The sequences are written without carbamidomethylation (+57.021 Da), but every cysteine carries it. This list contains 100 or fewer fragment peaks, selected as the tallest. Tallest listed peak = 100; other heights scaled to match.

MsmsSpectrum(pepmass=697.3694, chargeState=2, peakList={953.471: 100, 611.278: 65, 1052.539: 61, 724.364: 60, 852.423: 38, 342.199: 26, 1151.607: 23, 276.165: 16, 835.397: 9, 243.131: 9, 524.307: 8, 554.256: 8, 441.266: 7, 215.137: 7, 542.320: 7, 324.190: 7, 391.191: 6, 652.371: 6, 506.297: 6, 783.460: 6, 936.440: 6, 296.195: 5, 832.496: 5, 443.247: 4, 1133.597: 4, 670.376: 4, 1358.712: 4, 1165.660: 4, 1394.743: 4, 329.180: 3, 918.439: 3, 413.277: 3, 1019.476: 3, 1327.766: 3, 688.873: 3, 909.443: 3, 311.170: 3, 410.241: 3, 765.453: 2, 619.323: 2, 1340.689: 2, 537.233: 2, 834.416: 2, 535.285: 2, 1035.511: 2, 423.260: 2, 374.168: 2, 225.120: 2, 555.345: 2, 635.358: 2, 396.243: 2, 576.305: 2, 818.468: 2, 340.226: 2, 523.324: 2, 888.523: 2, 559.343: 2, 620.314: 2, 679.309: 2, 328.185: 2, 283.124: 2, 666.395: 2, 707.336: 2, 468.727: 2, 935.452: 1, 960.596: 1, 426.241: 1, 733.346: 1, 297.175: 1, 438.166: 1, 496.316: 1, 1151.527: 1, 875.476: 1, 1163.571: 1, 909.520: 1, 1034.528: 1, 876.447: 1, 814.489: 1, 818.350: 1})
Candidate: ELVVTQLGYDTR [firm, 99%]
Mods: none
Calculated monoisotopic mass: 1392.7249 Da
Mass error: -0.5 ppm
Explained intensity: 85%
Bonds covered: 9 of 11
Protein match: ATP-dependent 6-phosphofructokinase, platelet type (PFKP, Q01813)
Position in protein: 290-301
Peaks accounted for:
mz,ion
953.471,y8
611.278,y5
1052.539,y9
724.364,y6
852.423,y7
342.199,b3
1151.607,y10
276.165,y2
835.397,y7-NH3
243.131,b2
524.307,b5-H2O
554.256,y4
441.266,b4
215.137,a2
542.320,b5
324.190,b3-H2O
391.191,y3
652.371,b6-H2O
783.460,b7
936.440,y8-NH3
1133.597,y10-H2O
670.376,b6
329.180,VTQ internal
413.277,a4
311.170,VTQ-H2O internal
765.453,b7-H2O
537.233,y4-NH3
834.416,y7-H2O
1035.511,y9-NH3
423.260,b4-H2O
374.168,y3-NH3
225.120,b2-H2O
576.305,y10 2+
707.336,y6-NH3
468.727,y8-NH3 2+
935.452,y8-H2O
1034.528,y9-H2O

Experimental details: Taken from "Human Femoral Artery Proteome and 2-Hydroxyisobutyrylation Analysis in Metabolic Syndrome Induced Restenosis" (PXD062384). Sampled organism(s): Homo sapiens. Protease: trypsin. Spectrometer: timsTOF Pro. Peaks come from MaxQuant's processed lists, in which most multiply charged fragments are given as 1+.